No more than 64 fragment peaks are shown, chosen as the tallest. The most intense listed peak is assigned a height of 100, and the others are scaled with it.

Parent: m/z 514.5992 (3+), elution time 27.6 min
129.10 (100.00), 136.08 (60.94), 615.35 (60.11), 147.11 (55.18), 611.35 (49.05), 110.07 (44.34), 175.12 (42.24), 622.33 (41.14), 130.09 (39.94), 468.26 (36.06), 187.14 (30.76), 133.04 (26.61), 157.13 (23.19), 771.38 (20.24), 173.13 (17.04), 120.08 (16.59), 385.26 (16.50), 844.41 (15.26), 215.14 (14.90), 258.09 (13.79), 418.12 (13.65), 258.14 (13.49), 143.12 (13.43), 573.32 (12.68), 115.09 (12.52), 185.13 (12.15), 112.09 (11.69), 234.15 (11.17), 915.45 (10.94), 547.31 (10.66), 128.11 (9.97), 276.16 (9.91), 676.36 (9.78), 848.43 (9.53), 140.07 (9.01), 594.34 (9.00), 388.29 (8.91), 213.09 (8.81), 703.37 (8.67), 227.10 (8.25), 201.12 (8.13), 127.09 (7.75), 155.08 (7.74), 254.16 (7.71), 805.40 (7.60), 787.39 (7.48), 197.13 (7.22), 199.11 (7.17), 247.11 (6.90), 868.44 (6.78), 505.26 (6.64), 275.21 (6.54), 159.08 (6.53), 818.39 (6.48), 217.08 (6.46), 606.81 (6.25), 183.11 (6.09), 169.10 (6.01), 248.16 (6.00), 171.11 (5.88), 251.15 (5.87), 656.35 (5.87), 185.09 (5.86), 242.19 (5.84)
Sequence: ETVRPGPEEGTLEK
Match confidence: 99%
Other contenders: nothing close
Error: +1.6 ppm; Matched intensity: 34%; Protein: Microtubule associated protein 1A (MAP1A, G1SNP7); Observed mass: 1540.776 Da; Residues the ladder does not order: E1-T2, R4-P7, G10-L12
Marked peaks: 112.09 is R-NH3 immonium; 129.10 is y1-H2O; 130.09 is y1-NH3; 147.11 is y1; 213.09 is b2-H2O; 258.14 is y2-H2O; 276.16 is y2; 468.26 is b4-H2O; 547.31 is y5; 606.81 is y11++; 622.33 is b6-H2O; 656.35 is y12++; 676.36 is y6; 787.39 is y7-H2O; 805.40 is y7; 848.43 is b8-H2O

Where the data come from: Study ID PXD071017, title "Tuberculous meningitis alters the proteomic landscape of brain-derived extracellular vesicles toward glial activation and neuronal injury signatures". Sample organism: Oryctolagus cuniculus. Brain-derived extracellular vesicles were isolated from young rabbits with tuberculous meningitis (Mycobacterium tuberculosis infection) and from age-matched uninfected controls. Label-free proteomics compared the EV protein content between infected and uninfected animals, with 5 animals per group. Experimental condition: material: brain-derived extracellular vesicles. Digestion was done with trypsin. Data were collected on Orbitrap Exploris 240.